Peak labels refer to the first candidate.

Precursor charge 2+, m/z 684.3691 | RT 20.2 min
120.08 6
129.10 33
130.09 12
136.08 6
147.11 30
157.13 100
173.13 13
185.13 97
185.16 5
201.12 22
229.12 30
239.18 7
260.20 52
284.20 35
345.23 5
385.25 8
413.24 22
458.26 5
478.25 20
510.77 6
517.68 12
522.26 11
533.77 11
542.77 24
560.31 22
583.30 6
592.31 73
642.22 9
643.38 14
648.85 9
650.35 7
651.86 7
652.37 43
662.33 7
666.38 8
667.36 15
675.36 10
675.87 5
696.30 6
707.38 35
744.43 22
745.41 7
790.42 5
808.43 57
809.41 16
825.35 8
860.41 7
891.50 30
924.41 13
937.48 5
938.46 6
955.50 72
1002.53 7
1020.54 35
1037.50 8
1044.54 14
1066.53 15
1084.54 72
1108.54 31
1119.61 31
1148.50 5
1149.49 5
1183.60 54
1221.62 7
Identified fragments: 120.08 imm. F, 129.10 y1-H2O, 130.09 y1-NH3, 147.11 y1, 157.13 a2, 185.13 b2, 201.12 int VE-CO, 229.12 int VE, 260.20 y2, 284.20 b3, 385.25 a4, 413.24 b4, 458.26 y4-CH4SO, 478.25 y8^2+, 510.77 y9-CH4SO^2+, 522.26 y4, 533.77 y9-H2O^2+, 542.77 y9^2+, 560.31 b5, 583.30 y10-H2O^2+, 592.31 y10^2+, 643.38 y6-CH4SO, 648.85 y11^2+, 650.35 y5, 652.37 precursor-CH4SO^2+, 675.36 precursor-H2O^2+, 707.38 y6, 744.43 y7-CH4SO, 790.42 y7-H2O, 808.43 y7, 891.50 y8-CH4SO, 937.48 y8-H2O, 938.46 y8-NH3, 955.50 y8, 1020.54 y9-CH4SO, 1044.54 b10-CH4SO, 1066.53 y9-H2O, 1084.54 y9, 1108.54 b10, 1119.61 y10-CH4SO, 1183.60 y10, 1221.62 b11
Best hit: AIVEFTGKM[Oxidation]DLK
Assignment confidence: 0.99
Mods: oxidation on M9 | Formula: C61H102N14O19S | Matched intensity: 87% | Cleavages seen: 10 of 11 | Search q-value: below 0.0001 | Protein: Small ribosomal subunit protein uS9 (rps9, Q6LXM5) | Organism: Methanococcus maripaludis | Order taken from the database: M9-D10

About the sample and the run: The study covers Nitratidesulfovibrio vulgaris str. Hildenborough and Methanococcus maripaludis S2. Conditions of this sample: treatment: monoculture; material: whole cells; medium: CCMA medium, anaerobic, 37 °C; time: stationary phase. The proteins had been digested by trypsin. Spectra from Orbitrap Exploris 480, fragmentation method HCD.